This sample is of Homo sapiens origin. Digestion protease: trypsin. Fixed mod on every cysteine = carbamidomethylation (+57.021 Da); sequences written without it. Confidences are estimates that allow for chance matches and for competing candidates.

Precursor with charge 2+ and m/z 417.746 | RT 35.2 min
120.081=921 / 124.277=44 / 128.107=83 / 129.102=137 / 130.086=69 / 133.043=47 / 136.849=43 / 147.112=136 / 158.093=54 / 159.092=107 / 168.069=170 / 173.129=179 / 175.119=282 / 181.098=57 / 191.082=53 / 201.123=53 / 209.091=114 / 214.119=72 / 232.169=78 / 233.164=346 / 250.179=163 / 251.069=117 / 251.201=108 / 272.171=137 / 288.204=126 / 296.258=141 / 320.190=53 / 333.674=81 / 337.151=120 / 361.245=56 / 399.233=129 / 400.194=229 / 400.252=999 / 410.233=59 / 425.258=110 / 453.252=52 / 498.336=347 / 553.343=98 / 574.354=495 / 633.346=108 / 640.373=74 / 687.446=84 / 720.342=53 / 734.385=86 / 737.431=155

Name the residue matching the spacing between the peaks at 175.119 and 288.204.
Between the peaks lies a gap of 113.085, matching leucine or isoleucine (L/I), for which the residue mass is 113.084.

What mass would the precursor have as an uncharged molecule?
833.477 Da = 2 × (m/z − 1.00728).

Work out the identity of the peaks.
175.119: y1 +R, 288.204: y2 +L, 498.336: y4 +PL, 209.091: b2 +(pyro)-QP, 337.151: b3 +Q, 158.093: y1-NH3, 191.082: b2-H2O, 181.098: a2

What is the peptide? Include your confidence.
{"(pyro)-QPQPLLR": 0.90}

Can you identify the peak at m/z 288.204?
Peak m/z 288.204 -> y2: the last 2 residues (LR), charge 1+.

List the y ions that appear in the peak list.
y1, y2 and y4.